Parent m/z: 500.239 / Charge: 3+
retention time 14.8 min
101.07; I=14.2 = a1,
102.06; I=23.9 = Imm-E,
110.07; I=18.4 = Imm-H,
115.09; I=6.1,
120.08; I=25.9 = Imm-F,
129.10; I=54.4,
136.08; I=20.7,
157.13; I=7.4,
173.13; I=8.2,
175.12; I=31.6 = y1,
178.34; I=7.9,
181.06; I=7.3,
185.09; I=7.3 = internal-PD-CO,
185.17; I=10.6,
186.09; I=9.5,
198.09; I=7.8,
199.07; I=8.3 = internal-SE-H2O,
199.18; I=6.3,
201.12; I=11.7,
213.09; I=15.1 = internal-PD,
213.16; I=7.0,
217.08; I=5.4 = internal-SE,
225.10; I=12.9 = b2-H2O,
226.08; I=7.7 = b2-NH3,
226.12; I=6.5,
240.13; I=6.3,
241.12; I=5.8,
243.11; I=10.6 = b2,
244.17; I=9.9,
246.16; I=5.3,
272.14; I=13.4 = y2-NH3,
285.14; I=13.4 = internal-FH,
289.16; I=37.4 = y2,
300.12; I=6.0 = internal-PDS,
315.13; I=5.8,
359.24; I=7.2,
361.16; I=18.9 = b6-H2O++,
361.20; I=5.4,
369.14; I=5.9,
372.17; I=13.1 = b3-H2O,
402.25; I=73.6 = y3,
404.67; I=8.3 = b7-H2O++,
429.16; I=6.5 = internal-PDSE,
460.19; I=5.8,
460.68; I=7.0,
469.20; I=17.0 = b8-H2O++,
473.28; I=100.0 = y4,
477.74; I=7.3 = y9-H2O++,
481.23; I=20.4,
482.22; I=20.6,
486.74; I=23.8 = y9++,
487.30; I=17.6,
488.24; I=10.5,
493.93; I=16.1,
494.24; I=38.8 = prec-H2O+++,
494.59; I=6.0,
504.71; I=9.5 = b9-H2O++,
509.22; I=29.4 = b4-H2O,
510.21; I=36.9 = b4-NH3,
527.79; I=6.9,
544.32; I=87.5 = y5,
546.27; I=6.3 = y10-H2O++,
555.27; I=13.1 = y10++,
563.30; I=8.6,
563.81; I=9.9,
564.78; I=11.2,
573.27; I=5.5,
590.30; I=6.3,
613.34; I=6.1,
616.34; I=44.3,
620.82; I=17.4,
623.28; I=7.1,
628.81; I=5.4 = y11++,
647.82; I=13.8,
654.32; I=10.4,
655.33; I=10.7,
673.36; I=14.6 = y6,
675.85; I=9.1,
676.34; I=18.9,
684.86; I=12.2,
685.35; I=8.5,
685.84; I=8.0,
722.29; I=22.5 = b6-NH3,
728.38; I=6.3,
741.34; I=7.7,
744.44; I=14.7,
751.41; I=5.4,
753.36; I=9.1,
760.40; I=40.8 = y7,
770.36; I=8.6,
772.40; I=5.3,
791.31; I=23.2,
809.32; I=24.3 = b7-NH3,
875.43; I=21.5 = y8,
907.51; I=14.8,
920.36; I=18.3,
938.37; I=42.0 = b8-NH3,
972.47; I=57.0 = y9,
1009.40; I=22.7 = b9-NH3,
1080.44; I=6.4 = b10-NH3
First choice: QNFHPDSEAAINR [very high, 99%]
Modifications: none
Matched intensity: 60%
Bond coverage: 11 of 12
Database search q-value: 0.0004
Protein: Ferritin, mitochondrial (FTMT, Q8N4E7)
Protein positions: 70-82
Protein's organism: Homo sapiens
Residues whose order the peaks leave open: Q1-N2

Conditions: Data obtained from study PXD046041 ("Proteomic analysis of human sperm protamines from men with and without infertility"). In terms of species, the sample is from Homo sapiens. Cleaved with trypsin. Instrument used: Orbitrap Fusion Lumos.